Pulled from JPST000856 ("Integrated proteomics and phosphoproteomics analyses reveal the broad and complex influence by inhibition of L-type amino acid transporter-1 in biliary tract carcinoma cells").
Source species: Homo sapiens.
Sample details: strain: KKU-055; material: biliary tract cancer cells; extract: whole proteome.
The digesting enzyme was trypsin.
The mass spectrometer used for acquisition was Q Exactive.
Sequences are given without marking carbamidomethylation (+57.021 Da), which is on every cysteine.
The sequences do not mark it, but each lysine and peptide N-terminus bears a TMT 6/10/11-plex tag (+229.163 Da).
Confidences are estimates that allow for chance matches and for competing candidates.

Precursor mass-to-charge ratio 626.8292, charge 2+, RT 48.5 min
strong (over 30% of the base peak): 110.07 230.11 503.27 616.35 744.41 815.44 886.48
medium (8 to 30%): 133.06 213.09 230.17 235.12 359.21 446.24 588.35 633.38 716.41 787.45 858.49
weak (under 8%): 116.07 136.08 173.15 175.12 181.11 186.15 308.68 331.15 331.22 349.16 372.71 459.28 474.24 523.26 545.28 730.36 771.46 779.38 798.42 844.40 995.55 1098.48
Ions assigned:
133.06  y1 +N
230.11  y2 +P
359.21  b1 +E
446.24  b2 +S
503.27  b3 +G
616.35  b4 +L
744.41  b5 +Q
815.44  b6 +A
886.48  b7 +A
213.09  y2-NH3
349.16  y3-H2O
798.42  b6-NH3
331.22  a1
588.35  a4
716.41  a5
787.45  a6
858.49  a7
235.12  int(HP)
110.07  immonium H
230.17  whole tag
Hits:
- ESGLQAAHPN (0.99)
Modifications: only the fixed ones; Calculated mass: 1251.6411 Da; Precursor mass error: +2.2 ppm; Intensity explained: 86%; Bond coverage: 9 of 9; Protein match: Tubulin--tyrosine ligase-like protein 12 (TTLL12, Q14166); Position in protein: 106-115; Neutral mass: 1251.644 Da; Residues the ladder does not order: none